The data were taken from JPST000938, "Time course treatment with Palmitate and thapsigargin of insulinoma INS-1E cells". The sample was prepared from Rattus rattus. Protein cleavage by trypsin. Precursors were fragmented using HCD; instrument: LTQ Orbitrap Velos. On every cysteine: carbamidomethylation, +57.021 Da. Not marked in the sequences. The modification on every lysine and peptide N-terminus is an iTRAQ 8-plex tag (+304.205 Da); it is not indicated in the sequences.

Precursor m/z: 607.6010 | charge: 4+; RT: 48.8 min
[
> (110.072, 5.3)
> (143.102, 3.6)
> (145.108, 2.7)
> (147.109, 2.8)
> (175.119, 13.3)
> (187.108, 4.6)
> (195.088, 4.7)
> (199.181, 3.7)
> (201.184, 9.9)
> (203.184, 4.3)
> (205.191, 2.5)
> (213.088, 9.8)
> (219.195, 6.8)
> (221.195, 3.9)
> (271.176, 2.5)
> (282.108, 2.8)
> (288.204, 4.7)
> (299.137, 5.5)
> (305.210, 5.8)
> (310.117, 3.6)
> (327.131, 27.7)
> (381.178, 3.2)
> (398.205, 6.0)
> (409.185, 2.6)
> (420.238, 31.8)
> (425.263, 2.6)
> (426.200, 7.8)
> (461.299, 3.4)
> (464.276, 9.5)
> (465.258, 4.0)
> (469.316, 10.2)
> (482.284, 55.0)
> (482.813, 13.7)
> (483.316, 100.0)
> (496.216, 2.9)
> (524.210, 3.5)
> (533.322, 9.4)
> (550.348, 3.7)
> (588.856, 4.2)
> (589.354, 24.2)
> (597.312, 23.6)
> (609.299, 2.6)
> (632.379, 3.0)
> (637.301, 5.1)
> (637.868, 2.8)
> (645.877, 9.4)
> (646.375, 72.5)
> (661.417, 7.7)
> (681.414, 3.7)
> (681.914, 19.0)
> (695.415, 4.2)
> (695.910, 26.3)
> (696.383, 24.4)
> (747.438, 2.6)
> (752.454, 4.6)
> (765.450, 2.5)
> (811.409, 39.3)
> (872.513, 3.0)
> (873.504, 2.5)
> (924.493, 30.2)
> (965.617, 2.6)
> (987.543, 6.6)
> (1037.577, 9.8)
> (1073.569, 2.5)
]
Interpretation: DIKPDNVLLDVN[+0.9840]GHIR
Estimated confidence: 99%
Mods: deamidation on N12
Formula: C93[13C]14H179N29[15N]2O32
Monoisotopic mass: 2426.3743 Da
Intensity explained: 76%
Protein: Serine/threonine-protein kinase MRCK beta (Cdc42bpb, Q7TT49)
Protein positions: 200-215
Neutral mass: 2426.375 Da
Marked peaks: imm H = 110.072, y1 = 175.119, int. GH = 195.088, int. PD = 213.088, y2-NH3 = 271.176, y2 = 288.204, intact tag = 305.210, int. N[+0.9840]GH = 310.117, int. PDN = 327.131, int. VN[+0.9840]GH = 409.185, b1 = 420.238, y3 = 425.263, int. PDNV = 426.200, y4-H2O = 464.276, y4-NH3 = 465.258, y4 = 482.284, b3++ = 483.316, b2 = 533.322, b5++ = 589.354, y5 = 597.312, b6-NH3++ = 637.868, b6++ = 646.375, b7++ = 695.910, y6 = 696.383, b8++ = 752.454, y7 = 811.409, y8 = 924.493, b3 = 965.617, y9 = 1037.577